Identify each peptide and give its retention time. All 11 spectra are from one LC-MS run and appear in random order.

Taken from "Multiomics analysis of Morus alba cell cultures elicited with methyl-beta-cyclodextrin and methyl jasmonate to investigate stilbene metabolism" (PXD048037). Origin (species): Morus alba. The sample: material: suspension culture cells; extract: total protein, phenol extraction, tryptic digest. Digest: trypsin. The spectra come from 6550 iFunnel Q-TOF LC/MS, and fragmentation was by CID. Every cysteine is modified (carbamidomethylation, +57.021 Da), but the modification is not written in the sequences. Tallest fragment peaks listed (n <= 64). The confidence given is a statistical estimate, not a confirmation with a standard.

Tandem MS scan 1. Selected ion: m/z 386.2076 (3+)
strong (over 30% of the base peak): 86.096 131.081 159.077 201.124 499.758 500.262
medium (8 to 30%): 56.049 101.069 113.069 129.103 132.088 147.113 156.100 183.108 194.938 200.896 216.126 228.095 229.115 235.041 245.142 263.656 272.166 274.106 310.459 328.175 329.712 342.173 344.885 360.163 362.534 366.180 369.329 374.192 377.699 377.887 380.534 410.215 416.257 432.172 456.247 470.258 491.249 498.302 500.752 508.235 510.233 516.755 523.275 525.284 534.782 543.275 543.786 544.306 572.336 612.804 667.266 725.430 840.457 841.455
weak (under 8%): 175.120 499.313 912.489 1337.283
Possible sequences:
1. ASSADLNLTHK (90%)
Fragment assignments:
a2 131.08
b2 159.08
imm(L/I) 86.10
y1-H2O 129.10
b5 432.17
y8(2+) 456.25
y7 840.46
b3-H2O 228.10
y6 725.43
y1 147.11
y4 498.30
y9-NH3(2+) 491.25
RT (min): 22.9

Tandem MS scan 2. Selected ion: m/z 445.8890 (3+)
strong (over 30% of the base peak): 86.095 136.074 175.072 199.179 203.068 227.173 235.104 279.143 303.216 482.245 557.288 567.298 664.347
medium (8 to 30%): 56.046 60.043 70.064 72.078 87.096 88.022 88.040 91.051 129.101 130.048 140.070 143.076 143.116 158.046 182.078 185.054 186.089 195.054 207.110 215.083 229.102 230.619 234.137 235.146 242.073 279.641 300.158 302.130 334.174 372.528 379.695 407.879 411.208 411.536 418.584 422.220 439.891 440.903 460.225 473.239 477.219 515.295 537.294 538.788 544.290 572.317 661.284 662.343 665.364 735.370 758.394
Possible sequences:
1. DSGLEVYGPDRK (99%)
Fragment assignments:
imm(L/I) 86.10
a2 175.07
y10(2+) 567.30
imm(Y) 136.07
y8(2+) 482.25
b2 203.07
y2 303.22
b3-H2O 242.07
y6 735.37
y5 572.32
b2-H2O 185.05
y4 515.30
imm(P) 70.06
parent-H2O(3+) 439.89
y8-H2O(2+) 473.24
y1-H2O 129.10
imm(V) 72.08
a1 88.04
y9(2+) 538.79
RT (min): 32.7

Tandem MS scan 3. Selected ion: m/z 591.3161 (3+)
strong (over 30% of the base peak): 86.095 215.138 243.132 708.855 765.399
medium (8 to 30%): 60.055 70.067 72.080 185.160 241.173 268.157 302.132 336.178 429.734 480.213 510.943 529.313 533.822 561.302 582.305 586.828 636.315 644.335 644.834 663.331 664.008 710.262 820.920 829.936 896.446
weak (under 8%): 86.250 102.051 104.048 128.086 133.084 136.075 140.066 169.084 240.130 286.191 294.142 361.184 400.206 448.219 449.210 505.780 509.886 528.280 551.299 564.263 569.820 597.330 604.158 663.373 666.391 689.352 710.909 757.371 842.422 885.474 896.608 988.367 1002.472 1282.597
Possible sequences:
1. IEIEDDRVLQISGER (90%)
Fragment assignments:
imm(L/I) 86.10
b2 243.13
y13(2+) 765.40
a2 215.14
y12(2+) 708.86
y14(2+) 829.94
y6-H2O(2+) 336.18
y14-H2O(2+) 820.92
imm(V) 72.08
y9(2+) 529.31
y10(2+) 586.83
y11(2+)+i 644.83
y5 561.30
y11(2+) 644.34
y4 448.22
y6 689.35
y3 361.18
RT (min): 59.4

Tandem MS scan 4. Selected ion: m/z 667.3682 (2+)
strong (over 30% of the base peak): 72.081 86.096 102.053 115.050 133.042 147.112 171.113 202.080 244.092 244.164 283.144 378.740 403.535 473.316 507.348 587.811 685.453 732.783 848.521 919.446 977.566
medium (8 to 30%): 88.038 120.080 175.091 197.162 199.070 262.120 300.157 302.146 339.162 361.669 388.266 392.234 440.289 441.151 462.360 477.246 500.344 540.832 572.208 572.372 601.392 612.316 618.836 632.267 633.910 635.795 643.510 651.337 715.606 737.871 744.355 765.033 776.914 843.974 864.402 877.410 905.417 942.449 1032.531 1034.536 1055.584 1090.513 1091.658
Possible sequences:
1. ENLEYLVNLVK (90%)
Fragment assignments:
imm(V) 72.08
y7 848.52
a1 102.05
b2 244.09
y6 685.45
imm(L/I) 86.10
y8 977.57
y4 473.32
y1 147.11
b3-H2O 339.16
b6-H2O 744.36
y5 572.37
RT (min): 86.6

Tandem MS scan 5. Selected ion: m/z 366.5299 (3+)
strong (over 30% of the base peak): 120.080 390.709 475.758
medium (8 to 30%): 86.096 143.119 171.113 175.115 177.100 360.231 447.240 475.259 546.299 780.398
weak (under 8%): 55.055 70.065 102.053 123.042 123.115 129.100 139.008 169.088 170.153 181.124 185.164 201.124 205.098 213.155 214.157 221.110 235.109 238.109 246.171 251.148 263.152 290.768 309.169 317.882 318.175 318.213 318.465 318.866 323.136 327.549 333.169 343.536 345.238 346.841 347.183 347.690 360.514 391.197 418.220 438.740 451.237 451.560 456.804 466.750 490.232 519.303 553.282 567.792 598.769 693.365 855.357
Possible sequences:
1. FGISFADGKR (99%)
Fragment assignments:
imm(F) 120.08
y7(2+) 390.71
y9(2+) 475.76
imm(L/I) 86.10
int. GI-CO 143.12
y8(2+) 447.24
y7 780.40
a2 177.10
y3 360.23
int. GI 171.11
y5 546.30
y4 475.26
b2 205.10
int. IS 201.12
y6(2+) 347.18
y6 693.37
y9-H2O(2+) 466.75
y8-NH3(2+) 438.74
b3 318.18
RT (min): 48.1

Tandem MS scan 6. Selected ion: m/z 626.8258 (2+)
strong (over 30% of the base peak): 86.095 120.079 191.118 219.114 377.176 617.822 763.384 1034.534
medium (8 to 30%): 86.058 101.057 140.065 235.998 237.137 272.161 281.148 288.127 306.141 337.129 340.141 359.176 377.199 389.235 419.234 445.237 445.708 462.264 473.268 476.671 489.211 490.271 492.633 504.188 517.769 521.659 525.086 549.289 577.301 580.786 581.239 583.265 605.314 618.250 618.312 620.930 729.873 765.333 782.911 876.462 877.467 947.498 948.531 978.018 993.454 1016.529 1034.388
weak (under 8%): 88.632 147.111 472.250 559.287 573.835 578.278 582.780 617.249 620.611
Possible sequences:
1. FASAISETGEIK (99%)
Fragment assignments:
imm(F) 120.08
a2 191.12
parent-H2O(2+) 617.82
y10 1034.53
y7 763.38
imm(L/I) 86.10
b2 219.11
b4 377.18
y8+i 877.47
y8 876.46
y10(2+) 517.77
b3 306.14
y9 947.50
int. SAI 272.16
parent-NH3(2+) 618.31
b4-H2O 359.18
b5 490.27
y3 389.24
b10 993.45
y10-H2O 1016.53
b6 577.30
y1 147.11
b6-H2O 559.29
b5-H2O 472.25
RT (min): 44.5

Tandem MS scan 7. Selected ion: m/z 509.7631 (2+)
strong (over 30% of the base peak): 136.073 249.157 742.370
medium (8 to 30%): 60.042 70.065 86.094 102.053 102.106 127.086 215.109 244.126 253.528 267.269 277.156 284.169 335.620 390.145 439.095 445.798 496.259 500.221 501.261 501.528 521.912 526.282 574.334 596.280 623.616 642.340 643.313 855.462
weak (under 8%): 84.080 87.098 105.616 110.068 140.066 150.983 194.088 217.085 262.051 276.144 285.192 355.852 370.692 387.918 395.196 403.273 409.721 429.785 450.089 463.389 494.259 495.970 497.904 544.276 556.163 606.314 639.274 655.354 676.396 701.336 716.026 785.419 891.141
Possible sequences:
1. YISELEHK (95%)
Fragment assignments:
a2 249.16
y6 742.37
imm(Y) 136.07
b2 277.16
imm(L/I) 86.09
y2 284.17
y7 855.46
imm(K-NH3) 84.08
b5 606.31
y5 655.35
RT (min): 22.4

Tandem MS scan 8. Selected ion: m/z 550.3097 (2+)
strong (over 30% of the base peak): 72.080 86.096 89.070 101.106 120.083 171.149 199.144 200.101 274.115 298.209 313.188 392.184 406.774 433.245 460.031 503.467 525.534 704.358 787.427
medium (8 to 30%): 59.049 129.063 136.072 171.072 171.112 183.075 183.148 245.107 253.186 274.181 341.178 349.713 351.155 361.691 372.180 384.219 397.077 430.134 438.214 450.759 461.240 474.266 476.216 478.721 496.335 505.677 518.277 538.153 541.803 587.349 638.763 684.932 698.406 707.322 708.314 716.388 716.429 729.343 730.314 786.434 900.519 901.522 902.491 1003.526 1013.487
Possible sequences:
1. AQLAELEAVR (98%)
Fragment assignments:
b2 200.10
imm(V) 72.08
imm(L/I) 86.10
y7 787.43
b3 313.19
parent-NH3(2+) 541.80
b2-NH3 183.08
y4 474.27
y8(2+) 450.76
y8 900.52
y5 587.35
b4 384.22
y6 716.39
RT (min): 49.7

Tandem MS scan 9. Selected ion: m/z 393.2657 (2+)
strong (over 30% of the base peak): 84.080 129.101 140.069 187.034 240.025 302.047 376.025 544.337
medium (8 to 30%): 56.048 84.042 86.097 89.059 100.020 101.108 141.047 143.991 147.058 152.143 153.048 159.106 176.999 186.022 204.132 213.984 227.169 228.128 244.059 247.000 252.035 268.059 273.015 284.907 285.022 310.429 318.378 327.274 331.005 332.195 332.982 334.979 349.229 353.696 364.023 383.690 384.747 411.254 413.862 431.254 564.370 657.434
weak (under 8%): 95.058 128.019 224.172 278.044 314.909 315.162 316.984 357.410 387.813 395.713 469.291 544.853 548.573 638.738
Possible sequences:
1. KIIVQGK (98%)
Fragment assignments:
imm(K-NH3) 84.08
y1-H2O 129.10
y5 544.34
y2 204.13
y6 657.43
imm(L/I) 86.10
parent-NH3(2+) 384.75
y4 431.25
y3 332.20
a1 101.11
a3 327.27
b5-H2O 564.37
b2-H2O 224.17
y3-NH3 315.16
RT (min): 9.8

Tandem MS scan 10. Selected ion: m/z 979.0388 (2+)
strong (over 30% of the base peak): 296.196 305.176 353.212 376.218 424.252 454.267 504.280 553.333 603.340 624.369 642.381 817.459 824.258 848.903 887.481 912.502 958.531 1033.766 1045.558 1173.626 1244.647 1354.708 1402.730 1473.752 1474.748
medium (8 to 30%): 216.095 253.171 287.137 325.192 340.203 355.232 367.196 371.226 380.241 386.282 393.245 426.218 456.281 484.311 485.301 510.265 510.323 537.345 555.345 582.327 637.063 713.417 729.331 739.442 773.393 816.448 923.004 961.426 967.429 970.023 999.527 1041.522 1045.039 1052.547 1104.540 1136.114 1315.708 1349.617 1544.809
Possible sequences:
1. LSLVAASAAQSAANVVQAGTK (99%)
Fragment assignments:
y9 887.48
y13 1244.65
y6 603.34
y4 376.22
y11 1045.56
b3-H2O 296.20
b7-H2O 624.37
y15 1402.73
b10 912.50
b7 642.38
y10 958.53
b15 1354.71
y3 305.18
y12 1173.63
y5 504.28
y16+i 1474.75
y16 1473.75
y14 1315.71
b8 713.42
int. LVAA 355.23
parent-H2O(2+) 970.02
b5 484.31
int. SLVA 371.23
b11 999.53
int. QS 216.10
b6 555.35
y17 1544.81
b6-H2O 537.35
y8 816.45
RT (min): 73.9

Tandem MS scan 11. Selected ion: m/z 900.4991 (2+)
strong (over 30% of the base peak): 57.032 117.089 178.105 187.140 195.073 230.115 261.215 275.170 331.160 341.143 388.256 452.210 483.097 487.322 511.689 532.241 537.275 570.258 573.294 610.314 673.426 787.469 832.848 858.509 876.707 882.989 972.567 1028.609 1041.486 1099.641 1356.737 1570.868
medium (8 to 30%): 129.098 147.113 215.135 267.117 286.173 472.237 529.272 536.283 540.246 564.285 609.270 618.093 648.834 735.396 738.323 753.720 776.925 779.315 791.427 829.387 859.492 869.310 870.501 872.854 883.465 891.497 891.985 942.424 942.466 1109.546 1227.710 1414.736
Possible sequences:
1. TQTIEQAGLANSVVIQK (99%)
Fragment assignments:
b2 230.12
y3 388.26
y10 1028.61
b3 331.16
y2 275.17
y13 1356.74
y11 1099.64
b5 573.29
y7 787.47
y4 487.32
y6 673.43
y8 858.51
y15 1570.87
parent-NH3(2+) 891.99
y15-H2O(2+) 776.93
y12 1227.71
parent-H2O(2+) 891.50
b11-H2O 1109.55
y1 147.11
RT (min): 57.4